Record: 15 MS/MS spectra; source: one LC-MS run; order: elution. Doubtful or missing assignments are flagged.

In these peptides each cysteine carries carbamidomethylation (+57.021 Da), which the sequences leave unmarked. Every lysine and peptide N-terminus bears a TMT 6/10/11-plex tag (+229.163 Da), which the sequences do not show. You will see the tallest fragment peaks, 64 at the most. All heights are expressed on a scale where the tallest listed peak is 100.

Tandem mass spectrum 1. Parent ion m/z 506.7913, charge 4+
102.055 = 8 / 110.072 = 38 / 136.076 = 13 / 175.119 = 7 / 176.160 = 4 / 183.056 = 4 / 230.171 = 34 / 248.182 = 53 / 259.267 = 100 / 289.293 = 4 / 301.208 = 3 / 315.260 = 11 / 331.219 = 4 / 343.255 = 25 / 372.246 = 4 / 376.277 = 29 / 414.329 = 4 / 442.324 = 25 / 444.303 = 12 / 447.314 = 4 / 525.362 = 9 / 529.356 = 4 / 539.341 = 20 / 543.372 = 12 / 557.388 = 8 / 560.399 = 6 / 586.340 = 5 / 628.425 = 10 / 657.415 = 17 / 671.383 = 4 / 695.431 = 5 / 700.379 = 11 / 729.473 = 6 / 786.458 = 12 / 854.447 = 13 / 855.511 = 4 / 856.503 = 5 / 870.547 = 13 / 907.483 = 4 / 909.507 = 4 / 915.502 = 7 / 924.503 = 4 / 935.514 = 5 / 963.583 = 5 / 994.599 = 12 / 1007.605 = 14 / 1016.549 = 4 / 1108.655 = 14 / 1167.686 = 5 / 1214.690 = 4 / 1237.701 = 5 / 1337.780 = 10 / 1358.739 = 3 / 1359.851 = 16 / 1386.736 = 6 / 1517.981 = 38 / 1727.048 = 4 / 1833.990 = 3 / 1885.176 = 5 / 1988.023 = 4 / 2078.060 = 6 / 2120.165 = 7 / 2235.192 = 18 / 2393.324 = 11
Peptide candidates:
1. TIIATPHHNN[Deamidated]GVYK - 95%
Measured neutral mass: 2023.136 Da
Assigned peaks:
imm H 110.07
intact tag 230.17
y_1 376.28
y_2 539.34
imm Y 136.08
b_2 444.30
b_4 628.43
b_3 557.39
b_11 1386.74
b_5 729.47
y_4 695.43
b_7 963.58
b_1 331.22
b_9 1214.69
y_6 924.50
y_6-NH3 907.48
a_11 1358.74

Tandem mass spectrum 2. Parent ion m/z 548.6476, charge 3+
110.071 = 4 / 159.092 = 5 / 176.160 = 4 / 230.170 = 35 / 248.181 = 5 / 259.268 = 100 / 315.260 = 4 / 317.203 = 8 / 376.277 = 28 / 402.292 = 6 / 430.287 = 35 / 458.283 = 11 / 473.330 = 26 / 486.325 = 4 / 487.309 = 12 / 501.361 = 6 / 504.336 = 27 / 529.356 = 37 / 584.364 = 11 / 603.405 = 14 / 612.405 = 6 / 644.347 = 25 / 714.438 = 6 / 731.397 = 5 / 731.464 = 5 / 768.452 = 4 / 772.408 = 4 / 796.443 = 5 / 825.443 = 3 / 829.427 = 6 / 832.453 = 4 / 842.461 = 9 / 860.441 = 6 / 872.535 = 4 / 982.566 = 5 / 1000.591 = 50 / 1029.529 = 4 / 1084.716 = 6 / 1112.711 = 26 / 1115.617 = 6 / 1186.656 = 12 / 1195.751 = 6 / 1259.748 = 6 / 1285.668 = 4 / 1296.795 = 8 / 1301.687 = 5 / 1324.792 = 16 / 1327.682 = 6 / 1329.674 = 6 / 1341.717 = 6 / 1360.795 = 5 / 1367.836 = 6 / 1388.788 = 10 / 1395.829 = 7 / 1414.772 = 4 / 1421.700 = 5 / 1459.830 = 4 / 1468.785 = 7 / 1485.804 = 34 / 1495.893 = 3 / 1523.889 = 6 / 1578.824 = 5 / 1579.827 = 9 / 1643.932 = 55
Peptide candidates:
1. LDAN[Deamidated]QGWRPK - 99%
Measured neutral mass: 1642.921 Da
Assigned peaks:
precursor 1643.93
y_6 1000.59
intact tag 230.17
a_2 430.29
y_1 376.28
y_2 473.33
b_4 644.35
y_8 1186.66
b_2 458.28
y_3-NH3 612.41
y_7 1115.62
b_6 829.43
y_9 1301.69
imm W 159.09
b_5 772.41
a_1 315.26
y_5 872.54

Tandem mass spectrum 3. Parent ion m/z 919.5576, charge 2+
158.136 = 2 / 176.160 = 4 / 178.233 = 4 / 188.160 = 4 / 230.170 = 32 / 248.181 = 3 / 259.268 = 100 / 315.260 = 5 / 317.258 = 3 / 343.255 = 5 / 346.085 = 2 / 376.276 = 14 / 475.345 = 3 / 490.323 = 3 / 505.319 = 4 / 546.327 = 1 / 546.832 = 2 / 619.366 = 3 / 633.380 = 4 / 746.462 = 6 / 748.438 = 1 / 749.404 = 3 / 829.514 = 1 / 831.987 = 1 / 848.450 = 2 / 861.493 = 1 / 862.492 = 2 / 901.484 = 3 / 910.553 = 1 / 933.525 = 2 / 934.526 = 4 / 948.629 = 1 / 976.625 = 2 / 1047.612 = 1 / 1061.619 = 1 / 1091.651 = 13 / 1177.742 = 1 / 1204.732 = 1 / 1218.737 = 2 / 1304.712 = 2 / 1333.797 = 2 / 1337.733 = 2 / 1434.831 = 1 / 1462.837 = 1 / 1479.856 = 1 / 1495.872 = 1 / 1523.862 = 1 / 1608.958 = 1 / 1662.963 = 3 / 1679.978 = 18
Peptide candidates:
1. IFEKDIQEK via the M+1 peak - 99%
Measured neutral mass: 1837.101 Da (M+1 peak)
Assigned peaks:
intact tag 230.17
y_1 376.28
b_5 1091.65
y_4 746.46
b_1 343.26
a_1 315.26
y_3 633.38
y_2 505.32
b_2 490.32
b_3 619.37
int(FEKD) 749.40
y_5 iso1 862.49
y_6 1218.74
b_5++ iso1 546.83
b_4 976.63
a_4 948.63
y_5 861.49
b_6 1204.73
b_5++ 546.33

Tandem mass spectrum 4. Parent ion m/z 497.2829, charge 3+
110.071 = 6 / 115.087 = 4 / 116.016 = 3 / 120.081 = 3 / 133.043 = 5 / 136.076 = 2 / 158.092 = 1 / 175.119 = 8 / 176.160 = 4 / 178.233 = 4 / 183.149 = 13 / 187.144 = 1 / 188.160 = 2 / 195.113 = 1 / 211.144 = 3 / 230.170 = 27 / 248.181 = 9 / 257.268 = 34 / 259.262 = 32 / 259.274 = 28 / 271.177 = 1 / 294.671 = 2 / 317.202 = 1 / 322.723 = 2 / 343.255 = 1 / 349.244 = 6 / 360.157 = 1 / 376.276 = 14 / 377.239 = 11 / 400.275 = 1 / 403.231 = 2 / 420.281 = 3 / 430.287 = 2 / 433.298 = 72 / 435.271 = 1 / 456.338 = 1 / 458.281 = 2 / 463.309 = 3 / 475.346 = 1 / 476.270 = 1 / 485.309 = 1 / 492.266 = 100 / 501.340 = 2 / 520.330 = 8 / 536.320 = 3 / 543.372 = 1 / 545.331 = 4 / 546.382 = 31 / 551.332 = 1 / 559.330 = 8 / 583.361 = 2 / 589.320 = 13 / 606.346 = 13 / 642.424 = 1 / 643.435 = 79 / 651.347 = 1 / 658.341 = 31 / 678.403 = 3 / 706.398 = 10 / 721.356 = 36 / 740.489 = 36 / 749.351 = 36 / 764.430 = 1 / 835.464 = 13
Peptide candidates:
1. FDPCPPIGK via the M+1 peak - 99%
Measured neutral mass: 1488.827 Da (M+1 peak)
Assigned peaks:
b_2 492.27
y_4 643.44
y_2 433.30
b_4 749.35
y_5 740.49
a_4 721.36
y_3 546.38
intact tag 230.17
y_1 376.28
int(PI-CO) 183.15
b_3 589.32
b_1 377.24
a_1 349.24
imm C(cam) 133.04
int(PI) 211.14
imm F 120.08
int(PP) 195.11

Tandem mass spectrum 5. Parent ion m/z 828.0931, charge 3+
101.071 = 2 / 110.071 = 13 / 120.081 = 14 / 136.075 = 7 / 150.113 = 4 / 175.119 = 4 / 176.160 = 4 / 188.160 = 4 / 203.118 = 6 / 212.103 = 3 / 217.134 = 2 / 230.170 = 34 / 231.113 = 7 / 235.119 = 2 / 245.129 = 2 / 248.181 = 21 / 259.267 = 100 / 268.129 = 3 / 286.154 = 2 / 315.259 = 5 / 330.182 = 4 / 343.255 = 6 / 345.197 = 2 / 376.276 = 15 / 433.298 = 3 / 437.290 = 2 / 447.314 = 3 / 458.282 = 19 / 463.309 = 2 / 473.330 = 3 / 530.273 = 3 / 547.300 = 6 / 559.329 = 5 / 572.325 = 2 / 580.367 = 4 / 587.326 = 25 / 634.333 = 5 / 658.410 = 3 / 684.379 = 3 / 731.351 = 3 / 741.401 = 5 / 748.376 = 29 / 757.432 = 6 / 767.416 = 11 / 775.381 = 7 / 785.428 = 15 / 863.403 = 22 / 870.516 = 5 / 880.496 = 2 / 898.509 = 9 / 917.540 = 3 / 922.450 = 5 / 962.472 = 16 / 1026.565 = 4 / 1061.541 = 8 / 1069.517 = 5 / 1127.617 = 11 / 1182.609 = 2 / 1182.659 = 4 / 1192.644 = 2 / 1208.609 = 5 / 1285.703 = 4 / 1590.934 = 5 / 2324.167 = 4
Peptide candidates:
1. IDEPTLQM[Oxidation]TFVVN[Deamidated]NSPFAGR - 98%
Measured neutral mass: 2481.257 Da
Assigned peaks:
intact tag 230.17
y_7 748.38
b_3 587.33
y_8 863.40
b_2 458.28
y_9 962.47
b_5 785.43
imm F 120.08
b_5-H2O 767.42
b_6 898.51
y_10 1061.54
y_5 547.30
a_5 757.43
b_1 343.26
y_11 1208.61
a_6 870.52
a_3 559.33
y_6 634.33
a_1 315.26
y_1 175.12
b_7 1026.57
y_7-NH3 731.35
b_4 684.38
y_5-NH3 530.27
int(PF-CO) 217.13
b_6-H2O 880.50
imm Q 101.07
int(PF) 245.13
y_3-NH3 286.15

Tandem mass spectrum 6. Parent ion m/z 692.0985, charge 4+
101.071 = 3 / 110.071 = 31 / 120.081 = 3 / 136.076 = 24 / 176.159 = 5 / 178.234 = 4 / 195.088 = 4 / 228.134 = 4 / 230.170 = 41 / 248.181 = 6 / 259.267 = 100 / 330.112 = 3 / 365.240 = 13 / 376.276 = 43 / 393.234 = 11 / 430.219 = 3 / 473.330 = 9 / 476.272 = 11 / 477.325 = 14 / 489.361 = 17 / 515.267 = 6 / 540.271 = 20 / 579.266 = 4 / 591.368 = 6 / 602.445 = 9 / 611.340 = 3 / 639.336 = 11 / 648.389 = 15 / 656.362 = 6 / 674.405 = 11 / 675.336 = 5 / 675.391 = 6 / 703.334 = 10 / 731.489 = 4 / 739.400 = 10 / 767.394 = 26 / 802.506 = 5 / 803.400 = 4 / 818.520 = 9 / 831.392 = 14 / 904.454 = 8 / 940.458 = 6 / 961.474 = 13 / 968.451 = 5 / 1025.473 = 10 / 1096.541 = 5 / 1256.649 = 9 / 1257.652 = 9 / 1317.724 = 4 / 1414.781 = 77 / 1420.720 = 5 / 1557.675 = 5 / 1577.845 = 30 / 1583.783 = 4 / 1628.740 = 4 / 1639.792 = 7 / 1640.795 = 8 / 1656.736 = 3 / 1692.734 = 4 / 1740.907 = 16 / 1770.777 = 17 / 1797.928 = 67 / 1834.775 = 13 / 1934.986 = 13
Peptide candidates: no peptide assigned
Measured neutral mass: 2764.365 Da

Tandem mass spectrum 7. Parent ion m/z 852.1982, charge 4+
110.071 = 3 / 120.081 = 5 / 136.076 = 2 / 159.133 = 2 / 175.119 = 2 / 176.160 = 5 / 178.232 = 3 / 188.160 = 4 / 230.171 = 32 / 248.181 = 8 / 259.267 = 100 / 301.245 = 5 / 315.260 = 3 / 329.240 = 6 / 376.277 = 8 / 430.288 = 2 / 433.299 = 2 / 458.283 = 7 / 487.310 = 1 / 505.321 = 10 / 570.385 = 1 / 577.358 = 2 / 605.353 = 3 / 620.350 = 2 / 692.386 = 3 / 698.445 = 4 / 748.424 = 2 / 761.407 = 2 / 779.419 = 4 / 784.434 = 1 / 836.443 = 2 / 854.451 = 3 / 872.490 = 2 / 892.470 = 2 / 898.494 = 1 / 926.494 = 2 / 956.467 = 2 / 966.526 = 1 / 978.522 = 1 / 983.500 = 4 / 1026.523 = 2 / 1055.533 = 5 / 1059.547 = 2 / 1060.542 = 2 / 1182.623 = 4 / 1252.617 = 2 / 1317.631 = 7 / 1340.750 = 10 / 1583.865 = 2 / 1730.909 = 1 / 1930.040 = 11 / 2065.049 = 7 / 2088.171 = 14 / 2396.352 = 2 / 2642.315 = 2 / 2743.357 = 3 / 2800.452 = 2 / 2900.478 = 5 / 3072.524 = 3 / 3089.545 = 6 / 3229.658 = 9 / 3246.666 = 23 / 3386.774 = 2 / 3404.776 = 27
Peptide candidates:
1. VEFSSFEFN[Deamidated]KQFDKESFDEK via the M+1 peak - 90%
Measured neutral mass: 3404.764 Da (M+1 peak)
Assigned peaks:
intact tag 230.17
precursor 3404.78
y_11 2088.17
y_7 1340.75
y_2 505.32
y_1 376.28
b_9 1317.63
b_13 2065.05
b_2 458.28
b_1 329.24
imm F 120.08
a_1 301.25
b_18 2900.48
b_7 1055.53
y_6 983.50
b_5 779.42
y_5 854.45
b_3 605.35
b_4 692.39
y_3 620.35
a_2 430.29
y_5-H2O 836.44
b_5-H2O 761.41
int(FN[Deamidated]KQ) 748.42
a_3 577.36
b_6 926.49
y_17 2800.45
y_2-H2O 487.31
y_10 1730.91
a_6 898.49

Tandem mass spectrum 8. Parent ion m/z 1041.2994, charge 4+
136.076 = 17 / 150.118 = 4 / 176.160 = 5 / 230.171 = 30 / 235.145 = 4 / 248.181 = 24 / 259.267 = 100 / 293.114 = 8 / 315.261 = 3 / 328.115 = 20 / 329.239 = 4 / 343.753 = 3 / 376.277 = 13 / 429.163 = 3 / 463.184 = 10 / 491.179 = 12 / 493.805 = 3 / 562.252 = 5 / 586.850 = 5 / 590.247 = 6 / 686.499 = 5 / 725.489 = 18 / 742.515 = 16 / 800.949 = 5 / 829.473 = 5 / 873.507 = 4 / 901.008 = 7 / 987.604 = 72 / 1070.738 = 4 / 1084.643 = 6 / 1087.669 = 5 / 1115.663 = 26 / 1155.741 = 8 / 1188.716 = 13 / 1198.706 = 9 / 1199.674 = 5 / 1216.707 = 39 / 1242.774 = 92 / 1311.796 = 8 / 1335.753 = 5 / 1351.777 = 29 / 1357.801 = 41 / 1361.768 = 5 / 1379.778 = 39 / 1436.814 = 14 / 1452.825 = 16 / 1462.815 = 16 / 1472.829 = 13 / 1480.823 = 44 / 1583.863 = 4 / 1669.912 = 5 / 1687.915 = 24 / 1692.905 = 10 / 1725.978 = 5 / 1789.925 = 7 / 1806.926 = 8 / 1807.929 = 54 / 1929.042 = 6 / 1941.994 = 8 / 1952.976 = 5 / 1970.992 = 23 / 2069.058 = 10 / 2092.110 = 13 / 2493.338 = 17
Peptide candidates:
1. VKWN[Deamidated]QTYTPDDYVYEISQDN[Deamidated]SLSNVPLRK - 95%
Measured neutral mass: 4161.168 Da
Assigned peaks:
y_9 1242.77
b_4 987.60
b_11 1807.93
b_8 1480.82
y_10 1357.80
b_6 1216.71
b_7 1379.78
intact tag 230.17
a_7 1351.78
b_5 1115.66
y_13 1687.92
b_12 1970.99
int(PDD) 328.12
y_4-NH3 725.49
imm Y 136.08
a_8 1452.83
b_8-H2O 1462.82
y_4 742.52
a_6 1188.72
y_11 1472.83
y_1 376.28
int(PDDY) 491.18
b_10 1692.91
b_6-H2O 1198.71
y_8 1155.74
int(YE) 293.11
b_11-H2O 1789.93
y_14++ 901.01
int(PDDYV) 590.25
a_5 1087.67
b_7-H2O 1361.77
b_6-NH3 1199.67
b_12-H2O 1952.98
y_13-H2O 1669.91
b_2 686.50
y_12++ 800.95
y_12-NH3 1583.86
b_1 329.24
int(TPDD) 429.16
b_2++ 343.75

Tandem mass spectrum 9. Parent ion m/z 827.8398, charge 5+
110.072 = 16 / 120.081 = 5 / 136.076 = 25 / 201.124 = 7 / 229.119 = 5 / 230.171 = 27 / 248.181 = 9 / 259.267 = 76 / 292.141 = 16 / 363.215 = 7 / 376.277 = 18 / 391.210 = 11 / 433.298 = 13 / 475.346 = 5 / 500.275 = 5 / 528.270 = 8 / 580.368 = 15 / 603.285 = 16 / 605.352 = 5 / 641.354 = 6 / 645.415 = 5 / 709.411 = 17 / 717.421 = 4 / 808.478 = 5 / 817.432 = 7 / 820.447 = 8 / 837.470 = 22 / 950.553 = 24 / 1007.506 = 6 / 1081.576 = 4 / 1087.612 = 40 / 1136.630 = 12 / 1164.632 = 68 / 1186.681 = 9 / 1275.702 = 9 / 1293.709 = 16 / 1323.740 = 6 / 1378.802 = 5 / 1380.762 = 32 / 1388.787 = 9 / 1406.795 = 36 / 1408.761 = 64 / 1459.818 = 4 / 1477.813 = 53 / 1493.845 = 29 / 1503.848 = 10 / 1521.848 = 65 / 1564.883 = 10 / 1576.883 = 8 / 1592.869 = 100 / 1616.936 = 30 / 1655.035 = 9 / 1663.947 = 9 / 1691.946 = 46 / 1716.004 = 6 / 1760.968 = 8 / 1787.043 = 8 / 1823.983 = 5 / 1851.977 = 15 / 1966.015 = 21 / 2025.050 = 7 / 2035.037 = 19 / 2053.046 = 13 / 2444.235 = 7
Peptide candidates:
1. EEDFGKPFIAVCNSYIDIVPGHVHLQEFGK via the M+2 peak - 98%
Measured neutral mass: 4134.163 Da (M+2 peak)
Assigned peaks:
b_10 1592.87
b_6 1164.63
b_9 1521.85
b_8 1408.76
y_11 1477.81
b_11 1691.95
y_7 1087.61
y_10 1380.76
a_9 1493.85
intact tag 230.17
imm Y 136.08
y_6 950.55
y_5 837.47
b_13 1966.02
b_14-H2O 2035.04
y_1 376.28
y_4 709.41
imm H 110.07
int(PGH) 292.14
b_3 603.29
y_3 580.37
b_12 1851.98
y_2 433.30
b_14 2053.05
int(VPGH) 391.21
a_10 1564.88
y_8 1186.68
a_11 1663.95
int(PGHVH) 528.27
y_5-NH3 820.45
y_12 1576.88
a_14 2025.05
b_17 2444.24
int(ID-CO) 201.12
y_9 1323.74
int(PGHVHL) 641.35
int(ID) 229.12
a_12 1823.98
imm F 120.08
y_11-H2O 1459.82

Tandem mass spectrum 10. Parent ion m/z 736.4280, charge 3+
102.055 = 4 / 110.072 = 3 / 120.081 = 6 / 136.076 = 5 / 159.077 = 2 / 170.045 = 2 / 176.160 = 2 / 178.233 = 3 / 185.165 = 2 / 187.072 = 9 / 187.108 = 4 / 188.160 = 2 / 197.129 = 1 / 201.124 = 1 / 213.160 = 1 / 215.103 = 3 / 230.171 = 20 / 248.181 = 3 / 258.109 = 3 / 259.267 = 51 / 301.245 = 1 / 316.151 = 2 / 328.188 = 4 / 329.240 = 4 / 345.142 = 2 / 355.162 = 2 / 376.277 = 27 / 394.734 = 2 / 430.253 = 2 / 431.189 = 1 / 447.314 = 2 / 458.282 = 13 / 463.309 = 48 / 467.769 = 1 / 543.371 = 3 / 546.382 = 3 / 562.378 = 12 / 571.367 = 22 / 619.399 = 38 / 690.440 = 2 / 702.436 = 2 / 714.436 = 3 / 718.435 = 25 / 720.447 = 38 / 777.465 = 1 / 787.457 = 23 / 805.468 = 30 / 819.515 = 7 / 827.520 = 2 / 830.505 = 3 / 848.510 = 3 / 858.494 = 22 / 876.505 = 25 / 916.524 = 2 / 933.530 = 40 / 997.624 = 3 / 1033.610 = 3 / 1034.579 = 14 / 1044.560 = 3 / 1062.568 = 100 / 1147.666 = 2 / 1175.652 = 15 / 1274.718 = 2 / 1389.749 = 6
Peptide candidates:
1. LVGTGGLLGYLGTNDAVK via the M+1 peak - 40%
2. other - 60%
Measured neutral mass: 2206.262 Da (M+1 peak)
Assigned peaks:
y_7 933.53
y_1 376.28
y_6 876.51
y_6-H2O 858.49
intact tag 230.17
imm Y 136.08
b_9 997.62
y_3 546.38
b_6 714.44
b_7 827.52

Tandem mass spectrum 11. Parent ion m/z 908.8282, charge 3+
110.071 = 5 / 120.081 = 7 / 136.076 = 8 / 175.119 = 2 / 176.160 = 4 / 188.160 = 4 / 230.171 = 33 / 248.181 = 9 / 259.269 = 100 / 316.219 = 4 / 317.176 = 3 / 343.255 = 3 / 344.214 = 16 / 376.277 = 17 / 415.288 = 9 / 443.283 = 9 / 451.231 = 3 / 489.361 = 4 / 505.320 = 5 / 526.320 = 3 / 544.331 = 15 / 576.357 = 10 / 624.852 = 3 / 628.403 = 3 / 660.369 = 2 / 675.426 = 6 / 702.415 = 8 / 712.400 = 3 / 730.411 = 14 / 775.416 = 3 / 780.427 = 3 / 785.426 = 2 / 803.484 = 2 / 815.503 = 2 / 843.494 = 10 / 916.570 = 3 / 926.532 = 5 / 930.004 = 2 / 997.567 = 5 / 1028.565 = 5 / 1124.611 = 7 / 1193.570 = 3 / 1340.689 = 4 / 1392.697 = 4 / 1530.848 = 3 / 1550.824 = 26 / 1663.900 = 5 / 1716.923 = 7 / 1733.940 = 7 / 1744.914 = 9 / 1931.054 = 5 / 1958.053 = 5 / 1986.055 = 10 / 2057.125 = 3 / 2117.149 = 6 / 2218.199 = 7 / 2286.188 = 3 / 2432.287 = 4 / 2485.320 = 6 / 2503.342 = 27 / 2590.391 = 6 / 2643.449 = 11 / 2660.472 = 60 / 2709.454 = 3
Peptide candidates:
1. NVTWLM[Oxidation]ALPISEGELQVAEK with a sodium ion in place of a proton (+21.982 Da); the site is not settled - 90%
Measured neutral mass: 2723.463 Da
Assigned peaks:
intact tag 230.17
y_12 1550.82
y_1 376.28
b_1 344.21
b_3 544.33
b_4 730.41
b_16-CH4SO 1986.06
y_3 576.36
b_5 843.49
b_2 443.28
a_2 415.29
b_14-CH4SO 1744.91
a_4 702.42
y_8 1124.61
y_18-CH4SO 2218.20
y_4 675.43
y_17-CH4SO 2117.15
y_2 505.32
b_6-CH4SO 926.53
y_13 1663.90
b_7-CH4SO 997.57
a_1 316.22
y_10 1340.69
b_4-H2O 712.40
y_6 916.57
b_3-H2O 526.32
a_5 815.50
y_5 803.48

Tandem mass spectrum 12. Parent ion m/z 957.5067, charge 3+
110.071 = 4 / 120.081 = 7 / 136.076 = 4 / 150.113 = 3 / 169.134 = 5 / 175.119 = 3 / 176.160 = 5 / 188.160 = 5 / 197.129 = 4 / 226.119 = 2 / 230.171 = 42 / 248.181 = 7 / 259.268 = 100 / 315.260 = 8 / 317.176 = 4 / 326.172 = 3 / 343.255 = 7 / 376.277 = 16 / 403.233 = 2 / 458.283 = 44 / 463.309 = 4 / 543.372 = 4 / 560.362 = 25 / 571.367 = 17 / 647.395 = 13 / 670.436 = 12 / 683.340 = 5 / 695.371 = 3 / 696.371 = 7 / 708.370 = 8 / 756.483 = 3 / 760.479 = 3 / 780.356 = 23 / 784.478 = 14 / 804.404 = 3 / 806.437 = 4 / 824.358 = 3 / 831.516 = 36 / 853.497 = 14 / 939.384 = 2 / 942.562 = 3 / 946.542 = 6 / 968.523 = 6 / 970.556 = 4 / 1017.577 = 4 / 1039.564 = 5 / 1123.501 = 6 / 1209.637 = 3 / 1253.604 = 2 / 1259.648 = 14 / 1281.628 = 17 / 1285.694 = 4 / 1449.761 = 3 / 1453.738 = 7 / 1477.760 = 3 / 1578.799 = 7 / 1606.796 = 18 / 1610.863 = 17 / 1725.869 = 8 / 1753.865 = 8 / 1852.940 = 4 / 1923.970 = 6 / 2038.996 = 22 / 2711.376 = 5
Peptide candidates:
1. IDIVNWSSDPVEFVANALSPSK plus an aluminium ion in place of three protons (+23.958 Da), site not determined - 90%
Measured neutral mass: 2869.498 Da
Assigned peaks:
b_2 458.28
intact tag 230.17
y_6 831.52
y_3 560.36
b_3 571.37
y_1 376.28
b_5 784.48
b_9 1259.65
y_4 647.40
b_4 670.44
a_1 315.26
y_11++ 708.37
b_1 343.26
imm F 120.08
y_13++ 806.44
a_3 543.37
b_6 970.56
y_2 463.31
y_5 760.48
a_6 942.56
a_5 756.48

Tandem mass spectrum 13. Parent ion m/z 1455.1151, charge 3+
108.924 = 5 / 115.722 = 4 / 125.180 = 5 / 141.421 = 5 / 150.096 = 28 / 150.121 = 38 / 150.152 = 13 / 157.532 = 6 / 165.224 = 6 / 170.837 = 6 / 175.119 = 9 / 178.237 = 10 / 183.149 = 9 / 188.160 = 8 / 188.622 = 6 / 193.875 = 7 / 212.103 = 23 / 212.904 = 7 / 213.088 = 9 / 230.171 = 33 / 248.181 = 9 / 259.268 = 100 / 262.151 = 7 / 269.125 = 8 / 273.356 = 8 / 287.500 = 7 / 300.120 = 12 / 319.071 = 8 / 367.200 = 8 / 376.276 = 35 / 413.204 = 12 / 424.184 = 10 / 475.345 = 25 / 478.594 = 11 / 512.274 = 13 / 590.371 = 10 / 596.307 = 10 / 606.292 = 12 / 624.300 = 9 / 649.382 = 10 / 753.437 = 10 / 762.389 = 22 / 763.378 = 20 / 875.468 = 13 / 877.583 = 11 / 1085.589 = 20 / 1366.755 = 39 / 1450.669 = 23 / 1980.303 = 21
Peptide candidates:
1. TTTNDITETN[Deamidated]EIPNPDSLVVGQTIVIPIAGQFYDVK via the M+1 peak - 50%
2. TTTNDITETNEIPNPDSLVVGQTIVIPIAGQFYDVK via the M+2 peak - 35%
3. other - 15%
Measured neutral mass: 4362.323 Da (M+1 peak)
Assigned peaks (best match):
y_10 1366.76
y_1 376.28
intact tag 230.17
y_2 475.35
b_11 1450.67
b_5 762.39
y_7 1085.59
int(PDSLV) 512.27
b_6 875.47
int(PDS) 300.12
int(PDSL) 413.20
int(PNPD) 424.18
y_4 753.44
y_3 590.37
int(PNPDSL) 624.30

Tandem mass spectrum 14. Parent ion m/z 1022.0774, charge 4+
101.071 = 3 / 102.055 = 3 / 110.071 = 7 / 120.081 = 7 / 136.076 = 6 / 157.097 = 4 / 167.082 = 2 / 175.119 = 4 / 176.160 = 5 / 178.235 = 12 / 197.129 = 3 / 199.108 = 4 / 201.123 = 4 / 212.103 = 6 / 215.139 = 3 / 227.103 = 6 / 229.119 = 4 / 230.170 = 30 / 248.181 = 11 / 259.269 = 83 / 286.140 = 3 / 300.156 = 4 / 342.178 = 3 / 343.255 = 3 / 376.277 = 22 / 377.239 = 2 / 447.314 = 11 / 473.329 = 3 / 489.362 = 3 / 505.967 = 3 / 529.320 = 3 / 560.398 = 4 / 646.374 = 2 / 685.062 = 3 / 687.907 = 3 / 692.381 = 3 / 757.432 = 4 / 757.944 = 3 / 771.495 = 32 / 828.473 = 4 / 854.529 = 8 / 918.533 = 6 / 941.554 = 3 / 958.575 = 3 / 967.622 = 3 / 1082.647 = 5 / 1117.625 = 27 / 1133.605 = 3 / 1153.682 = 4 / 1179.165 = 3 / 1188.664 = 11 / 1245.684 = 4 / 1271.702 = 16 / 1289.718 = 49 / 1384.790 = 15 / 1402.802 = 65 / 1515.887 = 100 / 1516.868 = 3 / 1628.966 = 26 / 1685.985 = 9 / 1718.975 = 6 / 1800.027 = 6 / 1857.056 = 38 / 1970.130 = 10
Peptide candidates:
1. TKNEADATILIGGGGLTGVELVGELADIM[Oxidation]PNLAK via the M+1 peak - 90%
Measured neutral mass: 4084.280 Da (M+1 peak)
Assigned peaks:
b_10 1515.89
b_9 1402.80
b_8 1289.72
b_15 1857.06
y_5 771.50
intact tag 230.17
b_6 1117.63
b_11 1628.97
y_1 376.28
b_8-H2O 1271.70
b_9-H2O 1384.79
b_7 1188.66
y_2 447.31
b_16 1970.13
b_12 1685.99
y_6-CH4SO 854.53
b_14 1800.03
y_6 918.53
int(PN) 212.10
y_8-CH4SO 1082.65
y_9-CH4SO 1153.68
int(VE-CO) 201.12
int(VE) 229.12
int(GV) 157.10
y_3 560.40
int(GEL) 300.16
int(GVE) 286.14
y_7-CH4SO 967.62
int(TI-H2O) 197.13
imm E 102.06
int(TI) 215.14

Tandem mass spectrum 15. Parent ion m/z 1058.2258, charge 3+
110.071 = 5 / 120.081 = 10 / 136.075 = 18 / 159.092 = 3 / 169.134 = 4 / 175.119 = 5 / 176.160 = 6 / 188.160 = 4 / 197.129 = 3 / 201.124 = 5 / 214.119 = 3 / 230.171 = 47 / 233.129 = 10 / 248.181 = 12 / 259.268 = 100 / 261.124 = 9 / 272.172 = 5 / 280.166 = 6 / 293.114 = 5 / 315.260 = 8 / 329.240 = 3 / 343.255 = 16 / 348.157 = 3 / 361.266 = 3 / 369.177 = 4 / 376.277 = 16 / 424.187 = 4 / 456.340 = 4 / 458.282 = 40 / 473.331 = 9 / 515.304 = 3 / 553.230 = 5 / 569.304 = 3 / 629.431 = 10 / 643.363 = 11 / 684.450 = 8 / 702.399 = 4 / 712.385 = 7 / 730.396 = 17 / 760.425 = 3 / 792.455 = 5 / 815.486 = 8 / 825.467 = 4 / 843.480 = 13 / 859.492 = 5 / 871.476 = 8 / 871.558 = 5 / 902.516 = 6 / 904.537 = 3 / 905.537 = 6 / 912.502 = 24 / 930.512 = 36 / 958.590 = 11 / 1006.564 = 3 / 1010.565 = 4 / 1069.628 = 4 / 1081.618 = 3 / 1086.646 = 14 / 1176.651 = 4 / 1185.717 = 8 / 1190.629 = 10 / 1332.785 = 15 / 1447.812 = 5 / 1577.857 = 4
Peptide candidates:
1. LDGQSLSPYYELEDFVQSLEKPR via the M+1 peak - 99%
Measured neutral mass: 3171.656 Da (M+1 peak)
Assigned peaks:
intact tag 230.17
b_2 458.28
b_7 930.51
b_7-H2O 912.50
imm Y 136.08
b_5 730.40
b_1 343.26
y_9 1332.79
y_7 1086.65
b_6 843.48
y_6 958.59
b_4 643.36
y_3 629.43
imm F 120.08
int(PY-CO) 233.13
b_9 1190.63
int(PY) 261.12
y_8 1185.72
a_6 815.49
a_1 315.26
b_5-H2O 712.39
a_7 902.52
y_10 1447.81
y_1 175.12
y_5 871.56
y_2 272.17
int(PYYE) 553.23
int(SL) 201.12
int(YE) 293.11
a_5 702.40
y_7-NH3 1069.63
b_6-H2O 825.47
int(PYY) 424.19
b_3 515.30
int(SPY) 348.16

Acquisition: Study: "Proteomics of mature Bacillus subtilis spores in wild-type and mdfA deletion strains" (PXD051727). Organism: Bacillus subtilis PY79. Conditions of this sample: strain: PY79; material: mature spores; extract: high pH reversed-phase peptide fraction; fraction: 5. The digesting enzyme was trypsin. Instrument: Orbitrap Fusion.